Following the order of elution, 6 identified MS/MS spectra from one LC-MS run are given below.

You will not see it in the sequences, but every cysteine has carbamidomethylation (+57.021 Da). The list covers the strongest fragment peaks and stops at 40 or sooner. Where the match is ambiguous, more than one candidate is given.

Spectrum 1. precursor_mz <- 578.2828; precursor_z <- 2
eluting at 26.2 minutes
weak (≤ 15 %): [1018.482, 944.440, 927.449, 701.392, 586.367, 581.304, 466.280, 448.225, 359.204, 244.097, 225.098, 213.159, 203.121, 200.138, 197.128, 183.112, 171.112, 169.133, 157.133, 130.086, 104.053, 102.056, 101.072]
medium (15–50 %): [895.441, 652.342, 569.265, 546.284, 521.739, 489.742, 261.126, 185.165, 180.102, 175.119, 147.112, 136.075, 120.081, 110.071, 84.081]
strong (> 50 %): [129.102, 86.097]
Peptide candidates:
1. IM(ox)GWADKYR, 0.99
Explained peaks: 86.097 (imm L/I); 895.441 (y7); 136.075 (imm Y); 521.739 (y8++); 546.284 (p-CH4SO++); 84.081 (imm K-NH3); 175.119 (y1); 489.742 (y8-CH4SO++); 652.342 (y5); 261.126 (b2); 197.128 (b2-CH4SO); 466.280 (y3); 581.304 (y4); 104.053 (imm M); 448.225 (y7++)

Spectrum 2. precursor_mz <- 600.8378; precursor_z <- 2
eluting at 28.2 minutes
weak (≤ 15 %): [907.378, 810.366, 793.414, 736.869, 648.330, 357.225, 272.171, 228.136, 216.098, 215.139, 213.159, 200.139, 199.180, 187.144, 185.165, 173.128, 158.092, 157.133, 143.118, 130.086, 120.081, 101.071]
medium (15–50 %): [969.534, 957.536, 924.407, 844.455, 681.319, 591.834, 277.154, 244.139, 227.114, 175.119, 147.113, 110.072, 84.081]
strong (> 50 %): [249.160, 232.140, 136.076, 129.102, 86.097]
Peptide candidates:
1. SRLPVSLSEGR, 0.99
Explained peaks: 86.097 (imm L/I); 232.140 (y2); 227.114 (b2-NH3); 844.455 (y8); 175.119 (y1); 969.534 (b9); 244.139 (b2); 957.536 (y9); 591.834 (p-H2O++); 158.092 (y1-NH3); 648.330 (y6); 357.225 (b3)

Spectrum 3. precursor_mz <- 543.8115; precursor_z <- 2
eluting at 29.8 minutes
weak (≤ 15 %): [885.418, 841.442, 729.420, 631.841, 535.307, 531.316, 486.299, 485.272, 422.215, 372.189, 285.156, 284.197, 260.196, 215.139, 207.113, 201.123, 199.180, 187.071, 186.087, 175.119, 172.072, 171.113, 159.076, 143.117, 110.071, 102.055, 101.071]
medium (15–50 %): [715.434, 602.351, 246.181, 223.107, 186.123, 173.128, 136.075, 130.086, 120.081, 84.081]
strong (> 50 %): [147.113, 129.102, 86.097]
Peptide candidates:
1. DAGKIAGLDVK, 0.99
Explained peaks: 129.102 (y1-H2O); 86.097 (imm L/I); 147.113 (y1); 246.181 (y2); 84.081 (imm K-NH3); 715.434 (y7); 602.351 (y6); 130.086 (y1-NH3); 159.076 (a2); 485.272 (b5); 841.442 (b9); 486.299 (y10++); 187.071 (b2); 531.316 (y5); 372.189 (b4)

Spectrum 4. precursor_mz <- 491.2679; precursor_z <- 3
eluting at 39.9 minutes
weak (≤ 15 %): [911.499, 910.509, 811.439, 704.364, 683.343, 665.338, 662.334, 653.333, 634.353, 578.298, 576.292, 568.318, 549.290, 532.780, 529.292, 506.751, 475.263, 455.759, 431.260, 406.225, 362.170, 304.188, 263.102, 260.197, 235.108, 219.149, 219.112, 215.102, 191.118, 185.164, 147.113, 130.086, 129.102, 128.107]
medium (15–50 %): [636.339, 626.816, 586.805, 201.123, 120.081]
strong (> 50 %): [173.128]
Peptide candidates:
1. SIVDFVKDHGNIK, 0.99
Explained peaks: 173.128 (a2); 120.081 (imm F); 636.339 (y11++); 201.123 (b2); 586.805 (y10++); 529.292 (y9++); 811.439 (y7); 129.102 (y1-H2O); 362.170 (int VDF); 683.343 (y6); 568.318 (y5); 147.113 (y1); 455.759 (y8++); 910.509 (y8); 215.102 (int VD); 130.086 (y1-NH3); 263.102 (int DF); 578.298 (y10-NH3++); 235.108 (int DF-CO); 406.225 (y7++); 260.197 (y2); 431.260 (y4); 665.338 (y6-H2O)

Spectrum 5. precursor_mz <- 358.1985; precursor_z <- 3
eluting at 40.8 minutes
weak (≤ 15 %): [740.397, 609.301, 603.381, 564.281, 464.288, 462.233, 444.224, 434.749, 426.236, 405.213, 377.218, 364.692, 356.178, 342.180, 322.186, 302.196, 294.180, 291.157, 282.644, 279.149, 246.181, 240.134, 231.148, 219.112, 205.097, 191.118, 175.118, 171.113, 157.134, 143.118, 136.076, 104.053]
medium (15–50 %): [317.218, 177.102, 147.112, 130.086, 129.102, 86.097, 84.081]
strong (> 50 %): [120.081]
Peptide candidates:
1. GFKEFFAVK, 0.99
Explained peaks: 120.081 (imm F); 147.112 (y1); 129.102 (y1-H2O); 84.081 (imm K-NH3); 130.086 (y1-NH3); 317.218 (y3); 177.102 (a2); 246.181 (y2); 143.118 (int AV-CO); 464.288 (y4); 609.301 (b5); 462.233 (b4); 219.112 (int FA); 405.213 (int FKE); 444.224 (b4-H2O); 171.113 (int AV); 434.749 (y7++); 740.397 (y6); 426.236 (y7-NH3++); 191.118 (int FA-CO); 205.097 (b2)

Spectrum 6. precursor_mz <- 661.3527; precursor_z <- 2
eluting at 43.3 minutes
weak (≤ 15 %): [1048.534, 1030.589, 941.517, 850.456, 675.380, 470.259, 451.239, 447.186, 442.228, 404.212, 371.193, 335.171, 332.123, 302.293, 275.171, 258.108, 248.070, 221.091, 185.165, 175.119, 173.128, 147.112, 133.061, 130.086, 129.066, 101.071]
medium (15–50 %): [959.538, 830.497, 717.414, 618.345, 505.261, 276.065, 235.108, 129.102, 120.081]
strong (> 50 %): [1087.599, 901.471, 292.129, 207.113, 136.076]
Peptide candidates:
1. AYGAELVLTEGAK, 0.99
Explained peaks: 207.113 (a2); 136.076 (imm Y); 1087.599 (y11); 292.129 (b3); 717.414 (y7); 618.345 (y6); 830.497 (y8); 235.108 (b2); 959.538 (y9); 505.261 (y5); 129.102 (y1-H2O); 275.171 (y3); 147.112 (y1); 404.212 (y4); 129.066 (int GA); 371.193 (int GAEL); 258.108 (int GAE); 101.071 (int GA-CO); 221.091 (int YG); 130.086 (y1-NH3)

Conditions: The proteins had been digested by trypsin.